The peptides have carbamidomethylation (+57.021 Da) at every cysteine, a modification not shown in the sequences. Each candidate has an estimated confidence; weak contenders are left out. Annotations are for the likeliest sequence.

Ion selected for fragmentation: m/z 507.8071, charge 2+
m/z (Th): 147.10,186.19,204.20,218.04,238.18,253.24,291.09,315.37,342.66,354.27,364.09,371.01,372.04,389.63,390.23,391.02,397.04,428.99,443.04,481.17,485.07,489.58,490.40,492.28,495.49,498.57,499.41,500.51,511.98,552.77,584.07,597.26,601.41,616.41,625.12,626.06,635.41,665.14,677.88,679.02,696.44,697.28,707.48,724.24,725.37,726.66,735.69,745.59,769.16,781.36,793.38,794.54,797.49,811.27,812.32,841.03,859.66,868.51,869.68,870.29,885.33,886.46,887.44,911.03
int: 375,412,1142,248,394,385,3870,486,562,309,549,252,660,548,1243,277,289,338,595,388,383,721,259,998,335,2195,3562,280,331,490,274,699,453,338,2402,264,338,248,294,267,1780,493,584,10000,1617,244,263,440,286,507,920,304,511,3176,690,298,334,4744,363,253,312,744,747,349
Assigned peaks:
y1	147.10
y2	204.20
y3	291.09
y4	390.23
b5	625.12
b6	724.24
b7	811.27
b8	868.51
b2-NH3	253.24
b7-H2O	793.38
a6	696.44
p-H2O^2+	498.57
b5 iso1	626.06
b6 iso1	725.37
b7-H2O iso1	794.54
b7 iso1	812.32
b8 iso1	869.68
Assignment: IRNQLVSGK, high
Modifications: none
Calculated monoisotopic mass: 1013.5982 Da
Precursor error: +1.4 ppm
Share of listed intensity explained: 61%
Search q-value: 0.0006
Source protein: Aconitate hydratase (C8U37_101223, A0A2T5IRD3)
Taxon: Trichococcus patagoniensis
Precursor neutral mass: 1013.600 Da

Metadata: The sample under study is from Trichococcus patagoniensis. Sample details: strain: DSM 18806T; material: cells; treatment: growth at 30 °C; extract: French press lysate, in-gel tryptic digest; fraction: gel slice d. Digest: trypsin. Instrument used: LTQ Orbitrap. Fragmentation used: CID. The fragment scans are low resolution (about ±0.5 m/z).